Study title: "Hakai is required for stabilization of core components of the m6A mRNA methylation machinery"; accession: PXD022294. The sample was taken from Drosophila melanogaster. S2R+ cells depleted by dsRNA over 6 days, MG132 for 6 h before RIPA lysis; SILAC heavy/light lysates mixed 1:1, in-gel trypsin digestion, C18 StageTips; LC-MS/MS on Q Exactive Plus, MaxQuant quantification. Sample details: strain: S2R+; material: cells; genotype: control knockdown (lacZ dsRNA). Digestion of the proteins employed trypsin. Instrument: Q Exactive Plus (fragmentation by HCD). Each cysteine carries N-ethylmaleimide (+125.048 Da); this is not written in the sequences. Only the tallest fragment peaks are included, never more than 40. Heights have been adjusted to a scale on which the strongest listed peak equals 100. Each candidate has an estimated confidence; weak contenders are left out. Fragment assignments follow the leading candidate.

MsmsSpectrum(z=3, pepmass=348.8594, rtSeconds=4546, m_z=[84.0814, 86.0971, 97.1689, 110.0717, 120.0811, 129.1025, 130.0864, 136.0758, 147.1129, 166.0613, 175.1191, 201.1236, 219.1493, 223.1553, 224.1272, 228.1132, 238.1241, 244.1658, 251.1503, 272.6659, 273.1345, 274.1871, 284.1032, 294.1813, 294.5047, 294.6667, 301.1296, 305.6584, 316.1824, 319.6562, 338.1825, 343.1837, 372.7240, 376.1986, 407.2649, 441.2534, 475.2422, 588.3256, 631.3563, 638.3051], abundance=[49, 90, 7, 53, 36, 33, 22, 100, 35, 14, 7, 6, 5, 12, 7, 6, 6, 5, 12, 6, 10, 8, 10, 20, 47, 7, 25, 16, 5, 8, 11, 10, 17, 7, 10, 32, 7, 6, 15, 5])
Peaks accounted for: 147.1129 [y1 +K], 294.1813 [y2 +F], 407.2649 [y3 +L], 272.6659 [y4 2+ +H], 631.3563 [y5 +S], 316.1824 [y5 2+], 372.7240 [y6 2+ +I], 441.2534 [y7 2+ +H], 294.5047 [y7 3+], 301.1296 [b2 +YH], 638.3051 [b5 +ISH], 319.6562 [b5 2+], 376.1986 [b6 2+ +L], 129.1025 [y1-H2O], 130.0864 [y1-NH3], 273.1345 [a2], 343.1837 [precursor-NH3 3+], 201.1236 [int(IS)], 223.1553 [int(HI-CO)], 251.1503 [int(HI)], 338.1825 [int(HIS)], 475.2422 [int(HISH)], 84.0814 [imm. K-NH3], 86.0971 [imm. L/I], 110.0717 [imm. H], 120.0811 [imm. F], 136.0758 [imm. Y]
Matches:
1. YHISHLFK, probability 0.99
Modifications: none | Formula: C51H73N13O11 | Theoretical neutral mass: 1043.5553 Da | Precursor error: +1.1 ppm | Cleavages seen: 7 of 7 | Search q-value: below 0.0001 | Species: Drosophila melanogaster | Measured neutral mass: 1043.556 Da | Order taken from the database: none